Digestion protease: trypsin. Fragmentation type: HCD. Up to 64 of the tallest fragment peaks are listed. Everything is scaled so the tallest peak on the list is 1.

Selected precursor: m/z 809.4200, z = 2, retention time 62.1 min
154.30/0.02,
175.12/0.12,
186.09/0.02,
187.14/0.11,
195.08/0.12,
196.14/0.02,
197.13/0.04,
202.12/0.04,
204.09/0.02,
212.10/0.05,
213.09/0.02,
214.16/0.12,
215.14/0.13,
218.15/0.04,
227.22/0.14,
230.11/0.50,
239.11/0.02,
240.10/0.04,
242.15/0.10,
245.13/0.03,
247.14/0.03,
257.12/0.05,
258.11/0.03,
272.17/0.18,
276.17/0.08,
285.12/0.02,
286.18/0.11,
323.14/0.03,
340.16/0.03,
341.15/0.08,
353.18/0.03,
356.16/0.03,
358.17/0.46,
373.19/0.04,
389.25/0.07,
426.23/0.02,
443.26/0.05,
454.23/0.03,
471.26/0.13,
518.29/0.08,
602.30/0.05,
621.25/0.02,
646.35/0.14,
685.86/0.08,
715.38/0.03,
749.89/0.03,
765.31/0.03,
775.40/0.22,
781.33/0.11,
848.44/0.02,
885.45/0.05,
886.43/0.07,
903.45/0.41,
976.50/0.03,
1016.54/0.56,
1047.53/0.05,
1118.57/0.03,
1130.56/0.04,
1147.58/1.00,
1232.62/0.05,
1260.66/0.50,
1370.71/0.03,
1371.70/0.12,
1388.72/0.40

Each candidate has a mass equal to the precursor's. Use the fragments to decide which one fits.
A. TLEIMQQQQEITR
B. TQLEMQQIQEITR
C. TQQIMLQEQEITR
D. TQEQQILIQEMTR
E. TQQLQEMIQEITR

C, TQQIMLQEQEITR.

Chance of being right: 99%
Fragment ions: 1147.58 y9, 1016.54 y8, 1260.66 y10, 230.11 b2, 358.17 b3, 903.45 y7, 1388.72 y11, 775.40 y6, 646.35 y5, 215.14 internal IT, 471.26 b4, 175.12 y1, 1371.70 y11-NH3, 214.16 internal QI-CO, 187.14 internal IT-CO, 242.15 internal QI, 685.86 y11-H2O²⁺, 276.17 y2, 518.29 y4, 341.15 b3-NH3, 389.25 y3, 886.43 y7-NH3, 257.12 internal QQ, 212.10 b2-H2O, 443.26 a4, 602.30 b5, 885.45 y7-H2O, 197.13 internal IT-H2O, 373.19 internal QIM, 1130.56 y9-NH3, 202.12 a2, 240.10 internal QE-H2O, 454.23 b4-NH3, 749.89 y12-H2O²⁺, 1370.71 y11-H2O, 258.11 internal QE, 340.16 b3-H2O, 245.13 internal IM, 715.38 b6, 213.09 b2-NH3